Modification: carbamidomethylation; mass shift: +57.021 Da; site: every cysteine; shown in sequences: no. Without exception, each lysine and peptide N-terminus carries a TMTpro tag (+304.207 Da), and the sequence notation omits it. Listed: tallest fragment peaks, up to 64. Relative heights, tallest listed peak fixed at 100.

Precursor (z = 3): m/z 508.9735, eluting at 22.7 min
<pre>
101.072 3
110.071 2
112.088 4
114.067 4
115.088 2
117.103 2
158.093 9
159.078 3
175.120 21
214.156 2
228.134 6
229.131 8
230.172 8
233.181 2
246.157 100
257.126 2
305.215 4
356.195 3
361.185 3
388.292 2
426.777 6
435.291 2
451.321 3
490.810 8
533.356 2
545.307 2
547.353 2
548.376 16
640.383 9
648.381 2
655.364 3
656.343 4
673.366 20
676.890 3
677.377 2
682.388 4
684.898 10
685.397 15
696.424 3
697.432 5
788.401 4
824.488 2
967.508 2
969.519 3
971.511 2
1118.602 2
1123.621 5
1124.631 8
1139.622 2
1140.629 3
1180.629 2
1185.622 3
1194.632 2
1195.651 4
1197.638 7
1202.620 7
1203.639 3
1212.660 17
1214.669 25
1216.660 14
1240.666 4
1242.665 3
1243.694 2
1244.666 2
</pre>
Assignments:
101.07  imm Q
112.09  imm R-NH3
158.09  y1-NH3
175.12  y1
229.13  y2-NH3
246.16  y2
305.22  intact tag
361.19  y3
426.78  b2(2+)
490.81  b3(2+)
545.31  y5
547.35  b4(2+)
640.38  b6(2+)
656.34  y6-NH3
673.37  y6
788.40  y7
Putative peptide: KDQLADAR [near certain, 99%]
Chemical formula: C53[13C]14H115N15[15N]4O20; Explained intensity: 47%; Order not shown by the fragments: none

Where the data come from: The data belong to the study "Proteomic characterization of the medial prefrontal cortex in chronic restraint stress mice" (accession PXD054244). organism=Mus musculus. Sample conditions: material: medial prefrontal cortex. For digestion, trypsin was used. The mass spectrometer was Orbitrap Fusion Lumos.